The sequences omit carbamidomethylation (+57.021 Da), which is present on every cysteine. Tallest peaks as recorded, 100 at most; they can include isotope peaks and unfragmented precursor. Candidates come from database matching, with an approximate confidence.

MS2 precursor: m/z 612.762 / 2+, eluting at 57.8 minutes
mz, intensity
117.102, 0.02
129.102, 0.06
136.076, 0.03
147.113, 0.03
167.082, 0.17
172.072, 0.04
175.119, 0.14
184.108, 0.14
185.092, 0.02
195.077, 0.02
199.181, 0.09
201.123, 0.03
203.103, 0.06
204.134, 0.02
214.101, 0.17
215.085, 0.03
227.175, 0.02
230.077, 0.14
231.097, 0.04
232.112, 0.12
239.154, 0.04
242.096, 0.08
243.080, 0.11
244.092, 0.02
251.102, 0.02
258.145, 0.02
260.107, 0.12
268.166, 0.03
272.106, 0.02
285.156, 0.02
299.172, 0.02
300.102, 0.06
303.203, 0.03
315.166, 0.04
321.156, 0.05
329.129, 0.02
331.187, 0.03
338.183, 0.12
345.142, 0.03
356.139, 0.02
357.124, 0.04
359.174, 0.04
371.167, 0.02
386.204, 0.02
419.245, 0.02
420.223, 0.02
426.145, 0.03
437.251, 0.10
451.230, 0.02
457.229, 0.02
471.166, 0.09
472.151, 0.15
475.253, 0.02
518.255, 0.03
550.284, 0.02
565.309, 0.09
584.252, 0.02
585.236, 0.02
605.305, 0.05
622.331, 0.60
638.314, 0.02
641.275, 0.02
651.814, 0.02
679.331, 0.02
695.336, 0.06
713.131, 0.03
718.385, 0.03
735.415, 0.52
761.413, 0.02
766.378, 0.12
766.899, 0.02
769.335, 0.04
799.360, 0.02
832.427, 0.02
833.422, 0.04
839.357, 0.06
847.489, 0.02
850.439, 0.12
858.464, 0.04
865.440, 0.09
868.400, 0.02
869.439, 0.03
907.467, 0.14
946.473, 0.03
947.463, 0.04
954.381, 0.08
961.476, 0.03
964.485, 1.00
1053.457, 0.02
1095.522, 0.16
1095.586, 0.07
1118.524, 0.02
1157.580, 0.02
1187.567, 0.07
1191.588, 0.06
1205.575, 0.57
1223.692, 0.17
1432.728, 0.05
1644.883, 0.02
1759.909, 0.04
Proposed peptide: GNVDCEMIMR
Chance of being right: 90%
Chemical formula: C47H81N15O17S3; Theoretical neutral mass: 1223.5097 Da; Backbone bonds with an ion: 8 of 9; Residues the ladder does not order: I8-M9
What each peak is: b2 (172.07), y1 (175.12), y3 (419.25), y4 (550.28), y9^2 (584.25), y5 (679.33), y6 (839.36), y7 (954.38), y8 (1053.46)
Apparently also in the isolation window: VCVVAGYGDVGK (2+, m/z 612.31): y1 (147.11), y2 (204.13), b2 (260.11), y3 (303.20), b3 (359.17), y5 (475.25), y6 (638.31), y7 (695.34), y8 (766.38), y9 (865.44)

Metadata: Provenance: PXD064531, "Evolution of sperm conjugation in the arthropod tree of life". Proteolytic enzyme: trypsin. The mass spectrometer used for acquisition was Orbitrap Fusion Lumos.